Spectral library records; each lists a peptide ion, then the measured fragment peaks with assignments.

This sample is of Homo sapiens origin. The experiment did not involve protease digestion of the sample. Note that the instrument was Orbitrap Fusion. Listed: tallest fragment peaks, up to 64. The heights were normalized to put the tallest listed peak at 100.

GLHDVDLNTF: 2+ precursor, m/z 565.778
84.081 ... 3 | 86.097 ... 29 "imm L/I" | 110.072 ... 20 "imm H" | 120.081 ... 33 "imm F" | 126.056 ... 5 | 129.103 ... 3 | 136.077 ... 8 | 143.119 ... 9 "a2" |
157.135 ... 4 | 166.087 ... 9 "y1" | 173.487 ... 3 | 177.103 ... 17 | 187.145 ... 9 | 189.125 ... 3 | 195.114 ... 4 | 199.182 ... 3 |
205.098 ... 4 | 223.157 ... 3 | 235.121 ... 5 | 251.152 ... 5 | 253.095 ... 6 | 267.136 ... 8 "y2" | 269.163 ... 3 | 290.163 ... 3 "b3-H2O" |
308.175 ... 3 "b3" | 320.076 ... 4 | 362.198 ... 7 | 366.217 ... 8 | 410.725 ... 7 | 423.203 ... 5 "b4" | 459.251 ... 100 | 467.193 ... 6 "internal HDVD" |
481.245 ... 7 | 483.242 ... 11 "b9++" | 502.230 ... 3 | 514.303 ... 15 | 522.271 ... 4 "b5" | 556.246 ... 3 | 568.217 ... 3 | 618.294 ... 3 |
626.335 ... 5 | 637.300 ... 15 "b6" | 649.339 ... 3 | 699.383 ... 12 | 723.389 ... 21 | 750.383 ... 9 "b7" | 770.442 ... 3 | 811.399 ... 3 |
812.365 ... 9 | 814.412 ... 10 | 820.443 ... 12 | 853.464 ... 11 | 864.428 ... 18 "b8" | 885.347 ... 5 | 917.497 ... 13 | 919.469 ... 3 |
926.429 ... 18 | 942.433 ... 6 "y8-H2O" | 947.461 ... 10 "b9-H2O" | 961.481 ... 11 | 965.476 ... 8 "b9" | 999.422 ... 3 | 1112.546 ... 60 | 1113.530 ... 9
Confidence: near certain

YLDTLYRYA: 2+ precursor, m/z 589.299
86.096 ... 7 "imm L/I" | 119.049 ... 1 | 136.075 ... 35 "imm Y" | 173.482 ... 2 | 187.144 ... 1 | 217.082 ... 2 "internal DT" | 249.160 ... 23 "a2" | 253.118 ... 2 "y2" |
277.154 ... 9 "b2" | 303.145 ... 4 | 312.155 ... 3 "internal LDT-H2O" | 330.166 ... 2 "internal LDT" | 392.184 ... 4 "b3" | 409.219 ... 3 "y3" | 493.230 ... 3 "b4" | 541.287 ... 1 |
572.282 ... 21 "y4" | 578.318 ... 1 "a5" | 606.313 ... 4 "b5" | 649.331 ... 2 | 685.366 ... 10 "y5" | 786.414 ... 19 "y6" | 883.430 ... 5 "y7-H2O" | 901.440 ... 67 "y7" |
925.477 ... 5 "b7" | 1014.523 ... 10 "y8" | 1060.549 ... 1 "a8" | 1071.550 ... 2 | 1088.541 ... 5 "b8" | 1159.578 ... 11 | 1177.589 ... 100 "prec"
Confidence: near certain

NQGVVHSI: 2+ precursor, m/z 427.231
84.044 ... 5 "imm Q-NH3" | 84.080 ... 4 | 86.096 ... 11 "imm L/I" | 87.055 ... 19 "a1" | 88.039 ... 8 | 98.023 ... 5 | 110.071 ... 39 "imm H" | 115.050 ... 6 |
129.102 ... 8 | 132.076 ... 26 | 132.101 ... 4 "y1" | 136.075 ... 5 | 166.061 ... 4 | 173.128 ... 2 | 173.480 ... 4 | 181.061 ... 3 |
184.071 ... 2 | 187.144 ... 9 | 203.127 ... 6 | 209.055 ... 7 | 209.140 ... 3 "internal VH-CO" | 215.139 ... 3 | 219.133 ... 6 "y2" | 224.066 ... 2 |
225.098 ... 10 "b2-H2O" | 226.082 ... 14 "b2-NH3" | 237.134 ... 13 "internal VH" | 238.082 ... 3 | 239.066 ... 2 | 243.108 ... 28 "b2" | 249.050 ... 2 | 266.076 ... 4 |
278.114 ... 3 | 283.104 ... 3 "b3-NH3" | 295.140 ... 2 | 300.130 ... 3 "b3" | 324.167 ... 3 "internal VHS" | 337.151 ... 4 | 338.182 ... 7 "y3-H2O" | 356.193 ... 21 "y3" |
361.203 ... 3 "y7-H2O++" | 364.161 ... 4 | 370.209 ... 3 "y7++" | 380.685 ... 3 | 392.685 ... 3 | 393.224 ... 5 "internal GVVH" | 399.199 ... 4 "b4" | 401.690 ... 3 |
409.711 ... 13 | 418.226 ... 2 "prec-H2O++" | 437.251 ... 7 "y4-H2O" | 455.261 ... 18 "y4" | 480.257 ... 4 "b5-H2O" | 554.329 ... 4 "y5" | 593.339 ... 5 "y6-H2O" | 611.351 ... 71 "y6" |
722.382 ... 5 "y7-NH3" | 749.394 ... 10 | 777.389 ... 7 | 800.406 ... 5 | 819.402 ... 44 | 836.429 ... 14 | 853.453 ... 100 "prec" | 1066.553 ... 29
Confidence: near certain

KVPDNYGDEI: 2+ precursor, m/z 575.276
84.043 ... 2 "imm E-H2O" | 84.080 ... 4 "imm K-NH3" | 86.096 ... 16 "imm L/I" | 102.054 ... 4 "imm E" | 118.086 ... 1 | 129.102 ... 27 | 132.102 ... 14 "y1" | 136.075 ... 9 "imm Y" |
143.118 ... 3 | 173.128 ... 2 | 173.487 ... 2 | 183.149 ... 2 | 185.092 ... 1 "internal PD-CO" | 197.128 ... 4 "internal VP" | 213.087 ... 4 "internal PD" | 213.124 ... 1 |
217.081 ... 2 "internal DE-CO" | 219.134 ... 2 | 228.170 ... 14 "b2" | 243.134 ... 7 "y2-H2O" | 245.077 ... 3 "internal DE" | 249.160 ... 1 | 250.119 ... 1 | 261.144 ... 2 "y2" |
302.099 ... 2 "internal GDE" | 327.130 ... 8 "internal PDN" | 336.119 ... 2 "internal YGD" | 427.163 ... 1 | 433.192 ... 2 "y4" | 445.173 ... 1 | 462.198 ... 4 | 465.163 ... 1 "internal YGDE" |
490.193 ... 3 "internal PDNY" | 501.215 ... 2 "b9-NH3++" | 502.192 ... 2 | 520.753 ... 1 | 530.191 ... 4 | 537.268 ... 2 "b5-NH3" | 554.293 ... 3 "b5" | 565.743 ... 1 |
596.259 ... 2 "y5" | 645.216 ... 2 | 662.242 ... 14 "internal PDNYGD" | 703.810 ... 1 | 717.357 ... 6 "b6" | 742.189 ... 1 | 763.292 ... 1 | 773.273 ... 1 |
774.259 ... 3 | 774.379 ... 2 "b7" | 776.356 ... 2 | 791.283 ... 9 | 850.476 ... 1 | 868.494 ... 1 | 889.404 ... 19 "b8" | 904.367 ... 5 "y8-H2O" |
922.379 ... 40 "y8" | 931.396 ... 1 | 954.837 ... 2 | 990.453 ... 4 "a9" | 1018.448 ... 69 "b9" | 1131.530 ... 18 | 1137.208 ... 1 | 1149.542 ... 100 "prec"
Confidence: near certain

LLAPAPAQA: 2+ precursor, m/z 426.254
84.044 ... 24 "imm Q-NH3" | 84.081 ... 8 | 86.096 ... 84 "imm L/I" | 90.054 ... 13 "y1" | 101.071 ... 23 "imm Q" | 115.087 ... 4 | 118.086 ... 18 | 120.080 ... 9 |
129.102 ... 8 | 138.055 ... 10 | 141.102 ... 25 "internal AP-CO" | 155.081 ... 6 | 157.133 ... 5 | 169.097 ... 41 "internal AP" | 173.128 ... 37 | 173.486 ... 14 |
186.123 ... 10 | 199.180 ... 46 "a2" | 200.103 ... 21 "y2-H2O" | 201.087 ... 20 "y2-NH3" | 201.123 ... 10 | 218.114 ... 16 "y2" | 227.175 ... 49 "b2" | 240.134 ... 13 "internal APA" |
243.074 ... 4 | 266.151 ... 5 "internal PAP" | 282.181 ... 19 "internal LAP" | 286.176 ... 7 | 297.156 ... 24 "internal PAQ" | 298.213 ... 22 "b3" | 302.941 ... 4 | 326.214 ... 7 |
326.648 ... 14 | 337.187 ... 9 "internal APAP" | 353.218 ... 6 "internal LAPA" | 368.195 ... 7 "y4-H2O" | 369.177 ... 9 "y4-NH3" | 381.730 ... 7 | 386.204 ... 34 "y4" | 394.737 ... 9 |
395.266 ... 8 "b4" | 408.223 ... 8 | 417.702 ... 5 | 450.192 ... 5 | 454.190 ... 5 | 457.240 ... 5 "y5" | 465.246 ... 8 "internal PAPAQ" | 466.302 ... 55 "b5" |
507.221 ... 5 | 536.285 ... 8 | 553.257 ... 8 | 554.294 ... 29 "y6" | 563.356 ... 10 "b6" | 567.239 ... 5 | 573.210 ... 5 | 625.330 ... 32 "y7" |
634.277 ... 7 | 634.393 ... 75 "b7" | 650.313 ... 100 | 664.345 ... 7 | 734.457 ... 6 "a8" | 735.325 ... 6 | 762.451 ... 14 "b8" | 808.042 ... 6
Confidence: near certain